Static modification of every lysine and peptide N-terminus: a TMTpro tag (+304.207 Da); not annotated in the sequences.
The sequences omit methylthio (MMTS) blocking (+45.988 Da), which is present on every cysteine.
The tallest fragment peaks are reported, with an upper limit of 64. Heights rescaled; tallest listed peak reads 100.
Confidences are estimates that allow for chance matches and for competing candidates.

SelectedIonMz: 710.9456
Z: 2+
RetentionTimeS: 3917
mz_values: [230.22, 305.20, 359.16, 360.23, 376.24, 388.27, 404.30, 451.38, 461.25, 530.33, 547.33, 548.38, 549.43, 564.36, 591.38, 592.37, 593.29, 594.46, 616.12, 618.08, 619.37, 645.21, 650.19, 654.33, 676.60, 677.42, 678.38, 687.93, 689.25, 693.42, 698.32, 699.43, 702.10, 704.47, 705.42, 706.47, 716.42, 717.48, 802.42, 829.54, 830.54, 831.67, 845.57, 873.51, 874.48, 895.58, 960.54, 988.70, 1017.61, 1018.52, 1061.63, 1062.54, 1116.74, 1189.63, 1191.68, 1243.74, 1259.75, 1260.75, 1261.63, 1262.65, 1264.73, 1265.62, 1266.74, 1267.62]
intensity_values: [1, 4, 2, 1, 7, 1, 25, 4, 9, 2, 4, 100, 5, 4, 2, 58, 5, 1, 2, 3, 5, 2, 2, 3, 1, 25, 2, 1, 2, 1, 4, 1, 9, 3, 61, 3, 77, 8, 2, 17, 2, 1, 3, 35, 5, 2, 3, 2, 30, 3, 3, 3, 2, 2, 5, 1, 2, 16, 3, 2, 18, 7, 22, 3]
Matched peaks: 451.38 y1 +K, 548.38 y2 +P, 619.37 y3 +A, 716.42 y4 +P, 829.54 y5 +I, 960.54 y6 +M, 1017.61 y7 +G, 404.30 b1 +V, 461.25 b2 +G, 592.37 b3 +M, 705.42 b4 +I, 873.51 b6 +PA, 530.33 y2-H2O, 376.24 a1, 564.36 a3, 677.42 a4, 845.57 a6, 702.10 precursor-H2O(2+), 549.43 y2 M+1, 593.29 b3 M+1, 706.47 b4 M+1, 717.48 y4 M+1, 830.54 y5 M+1, 874.48 b6 M+1, 1018.52 y7 M+1
Peptide: VGMIPAPK
Est. probability: 99%
PTMs: only the fixed ones
Elemental formula: C53[13C]14H115N11[15N]4O15S
Theoretical neutral mass: 1419.8769 Da
Error: -0.2 ppm
Protein's organism: Homo sapiens
Order taken from the database: none

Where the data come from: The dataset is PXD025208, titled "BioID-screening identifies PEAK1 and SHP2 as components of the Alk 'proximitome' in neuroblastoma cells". Sampled organism(s): Homo sapiens. The study used BioID proximity labelling to identify proteins near the receptor tyrosine kinase ALK in neuroblastoma cells. Cells expressing inducible ALK-BirA* fusions were stimulated with ALKAL ligands with or without the ALK inhibitor lorlatinib. Biotinylated proteins were pulled down and quantified by TMT multiplexing. Conditions of this sample: strain: neuroblastoma cell line expressing inducible ALK-BirA*; material: cells; extract: streptavidin pull-down of biotinylated proteins. Peptides were produced with trypsin as the protease. Which instrument and fragmentation? Orbitrap Fusion Lumos and CID. Fragments were measured at unit resolution, so match them within 0.5 m/z.